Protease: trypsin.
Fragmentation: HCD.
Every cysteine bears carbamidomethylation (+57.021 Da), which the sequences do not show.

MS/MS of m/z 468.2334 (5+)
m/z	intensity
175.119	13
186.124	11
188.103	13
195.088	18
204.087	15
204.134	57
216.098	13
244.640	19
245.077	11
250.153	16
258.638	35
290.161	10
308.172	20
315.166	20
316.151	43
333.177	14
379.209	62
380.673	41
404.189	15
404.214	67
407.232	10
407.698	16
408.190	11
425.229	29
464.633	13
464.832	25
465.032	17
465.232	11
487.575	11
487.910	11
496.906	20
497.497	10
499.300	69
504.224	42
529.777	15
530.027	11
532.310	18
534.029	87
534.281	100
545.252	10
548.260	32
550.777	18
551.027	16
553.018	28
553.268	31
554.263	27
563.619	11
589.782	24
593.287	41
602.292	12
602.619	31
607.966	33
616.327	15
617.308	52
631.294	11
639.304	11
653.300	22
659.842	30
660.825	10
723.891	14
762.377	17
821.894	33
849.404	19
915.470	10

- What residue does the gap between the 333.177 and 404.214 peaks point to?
  The spacing comes out at 71.037. That corresponds to alanine (A), residue mass 71.037.

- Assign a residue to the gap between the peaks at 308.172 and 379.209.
  Subtraction gives 71.037, which matches the residue mass of alanine (A) (71.037).

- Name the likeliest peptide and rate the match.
  HGLAHDEMKSPREPGYKAEGK
How sure: 0.99

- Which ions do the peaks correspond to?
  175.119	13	unassigned
186.124	11	y2-H2O
188.103	13	unassigned
195.088	18	b2
204.087	15	unassigned
204.134	57	y2
216.098	13	unassigned
244.640	19	unassigned
245.077	11	int DE
250.153	16	unassigned
258.638	35	b5++
290.161	10	b3-H2O
308.172	20	b3
315.166	20	y3-H2O
316.151	43	b6++
333.177	14	y3
379.209	62	b4
380.673	41	b7++
404.189	15	unassigned
404.214	67	y4
407.232	10	unassigned
407.698	16	unassigned
408.190	11	unassigned
425.229	29	y8++
464.633	13	parent-H2O^5
464.832	25	parent-NH3^5
465.032	17	parent-NH3^5 iso1
465.232	11	parent-NH3^5 iso2
487.575	11	unassigned
487.910	11	unassigned
496.906	20	b13+++
497.497	10	unassigned
499.300	69	unassigned
504.224	42	unassigned
529.777	15	unassigned
530.027	11	unassigned
532.310	18	y5
534.029	87	unassigned
534.281	100	unassigned
545.252	10	unassigned
548.260	32	b15+++
550.777	18	unassigned
551.027	16	unassigned
553.018	28	unassigned
553.268	31	unassigned
554.263	27	unassigned
563.619	11	unassigned
589.782	24	unassigned
593.287	41	unassigned
602.292	12	unassigned
602.619	31	b16+++
607.966	33	y16+++
616.327	15	y11++
617.308	52	unassigned
631.294	11	b6
639.304	11	unassigned
653.300	22	unassigned
659.842	30	y12++
660.825	10	unassigned
723.891	14	y13++
762.377	17	unassigned
821.894	33	b15++
849.404	19	unassigned
915.470	10	unassigned

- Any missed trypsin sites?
  n = 3; after K9, R12 and K17.